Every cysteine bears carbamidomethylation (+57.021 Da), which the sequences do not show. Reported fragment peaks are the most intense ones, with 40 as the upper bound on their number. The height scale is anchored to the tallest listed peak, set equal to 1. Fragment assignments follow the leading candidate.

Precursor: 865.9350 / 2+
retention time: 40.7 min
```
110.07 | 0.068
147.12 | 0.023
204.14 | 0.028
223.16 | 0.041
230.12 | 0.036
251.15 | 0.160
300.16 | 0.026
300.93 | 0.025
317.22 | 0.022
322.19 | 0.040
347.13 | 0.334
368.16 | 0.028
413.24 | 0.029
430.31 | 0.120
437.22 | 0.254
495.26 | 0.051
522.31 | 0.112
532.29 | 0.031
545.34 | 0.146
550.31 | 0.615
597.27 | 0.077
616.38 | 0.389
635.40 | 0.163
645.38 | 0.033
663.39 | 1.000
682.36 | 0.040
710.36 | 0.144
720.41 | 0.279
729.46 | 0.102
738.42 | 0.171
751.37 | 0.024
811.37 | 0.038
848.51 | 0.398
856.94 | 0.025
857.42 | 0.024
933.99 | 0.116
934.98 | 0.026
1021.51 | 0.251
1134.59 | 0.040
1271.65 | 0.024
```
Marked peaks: y1 (147.12), y5 (495.26), y9 (811.37), y11 (1021.51), y12 (1134.59), y13 (1271.65), b2 (230.12), b5 (597.27), b6 (710.36), a6 (682.36), parent-NH3++ (857.42), imm H (110.07)
Proposed sequence: TQTEHLPISGGDFGGSK
Reliability: fairly high, 90%
Competing matches: n/a
Theoretical neutral mass: 1729.8271 Da | Explained intensity: 15% | Backbone bonds with an ion: 7 of 16 | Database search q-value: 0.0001

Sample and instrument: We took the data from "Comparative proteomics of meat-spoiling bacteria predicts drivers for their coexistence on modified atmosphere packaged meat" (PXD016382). The proteins underwent trypsin digestion. Fragmentation by HCD; spectra measured on Q Exactive HF-X.